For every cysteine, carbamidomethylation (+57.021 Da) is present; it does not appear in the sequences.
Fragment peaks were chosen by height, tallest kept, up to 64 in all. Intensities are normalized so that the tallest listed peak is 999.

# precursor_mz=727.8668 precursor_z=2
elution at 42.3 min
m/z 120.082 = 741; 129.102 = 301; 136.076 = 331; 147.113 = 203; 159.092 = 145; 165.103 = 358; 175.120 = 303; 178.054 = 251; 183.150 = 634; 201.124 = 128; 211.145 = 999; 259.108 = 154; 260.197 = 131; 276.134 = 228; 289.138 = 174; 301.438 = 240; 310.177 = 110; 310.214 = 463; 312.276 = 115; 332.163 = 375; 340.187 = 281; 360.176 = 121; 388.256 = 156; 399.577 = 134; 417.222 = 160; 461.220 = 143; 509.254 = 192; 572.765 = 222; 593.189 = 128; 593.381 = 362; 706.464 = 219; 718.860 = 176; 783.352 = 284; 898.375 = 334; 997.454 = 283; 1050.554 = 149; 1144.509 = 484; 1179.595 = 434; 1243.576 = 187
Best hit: FQEDNDLPVHLK [99%]
Mods: none; Chemical formula: C65H99N17O21; Error: -0.8 ppm; Backbone bonds with an ion: 6 of 11; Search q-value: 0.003; Protein: Cytochrome c oxidase subunit 7A2, mitochondrial (cox7a2a, Q504B4); Position in protein: 35-46; Taxon: Danio rerio; Measured neutral mass: 1453.719 Da; Specificity: one end was not made by the enzyme; Order not fixed by the main ion series: F1-Q2, D4-D6, P8-H10
Fragment assignments: 120.082: imm. F; 129.102: y1-H2O+; 147.113: y1+; 259.108: b2-NH3+; 260.197: y2+; 276.134: b2+; 310.214: internal LPV; 593.381: y5+; 706.464: y6+; 718.860: parent-H2O++; 1050.554: y9+; 1179.595: y10+

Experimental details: Species: Danio rerio. Label-free proteomics of the zebrafish gastrointestinal tract to identify proteins underlying sexual dimorphism in digestion, absorption and drug metabolism. Enzyme used for proteolysis: trypsin. Spectra from Q Exactive HF, fragmentation method HCD.